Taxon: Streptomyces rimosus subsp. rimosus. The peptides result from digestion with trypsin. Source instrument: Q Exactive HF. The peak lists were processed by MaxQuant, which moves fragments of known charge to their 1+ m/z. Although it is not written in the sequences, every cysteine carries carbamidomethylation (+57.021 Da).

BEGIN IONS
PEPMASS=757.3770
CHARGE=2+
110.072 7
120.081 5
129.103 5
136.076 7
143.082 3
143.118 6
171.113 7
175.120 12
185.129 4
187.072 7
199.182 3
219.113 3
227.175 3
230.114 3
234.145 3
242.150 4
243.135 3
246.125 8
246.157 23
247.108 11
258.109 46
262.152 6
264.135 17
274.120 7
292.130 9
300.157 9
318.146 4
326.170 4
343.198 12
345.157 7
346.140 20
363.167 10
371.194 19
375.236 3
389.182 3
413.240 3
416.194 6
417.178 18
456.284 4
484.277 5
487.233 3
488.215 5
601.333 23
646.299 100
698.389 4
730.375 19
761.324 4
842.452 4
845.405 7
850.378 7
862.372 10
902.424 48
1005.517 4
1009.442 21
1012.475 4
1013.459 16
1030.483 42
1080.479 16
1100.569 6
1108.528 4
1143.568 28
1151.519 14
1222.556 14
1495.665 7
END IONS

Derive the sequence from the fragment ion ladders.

For the precursor at m/z 757.3770 in charge state 2+, the neutral mass is 1512.739 Da.

y series from the C-terminal end, starting value H2O + H+ (19.018):
y1 175.120: +156.102 = R
y2 262.152: +87.032 = S
y3 375.236: +113.084 = L/I
y5 601.333: +226.097 = tentatively E + P, order unknown
y6 730.375: +129.042 = E
y7 845.405: +115.030 = D
y8 902.424: +57.019 = G
y9 1030.483: +128.059 = Q
y10 1143.568: +113.085 = L/I
Remainder from the last y ion to MH+: 370.18 = a gap (residues unknown)

With a proton (1.007) as the starting point, the b ladder from the N-terminus reads:
b ion 187.072: +186.065 = tentatively W, or A + D, or E + G, order unknown
b ion 258.109: +71.037 = A
b ion 371.194: +113.085 = L/I
b ion 484.277: +113.083 = L/I

Partial sequence: <186.065>ALLQGDE<226.097>LSR. L is written for L/I.

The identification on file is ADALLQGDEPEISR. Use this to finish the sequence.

186.065 Da is AD, whose residues add up to 186.064.
226.097 Da is PE, whose residues add up to 226.095.
Peptide mass: 1512.742 Da (calculated).

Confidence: 0.99
Fragment ions: y1 at 175.12 | b2 at 187.07 | a3 at 230.11 | b3 at 258.11 | y2 at 262.15 | internal-DAL at 300.16 | a4 at 343.20 | b4 at 371.19 | y3 at 375.24 | internal-DALL at 413.24 | a5 at 456.28 | b5 at 484.28 | y5 at 601.33 | y6 at 730.38 | y7 at 845.41 | y8 at 902.42 | y9-H2O at 1012.48 | y9-NH3 at 1013.46 | y9 at 1030.48 | y10 at 1143.57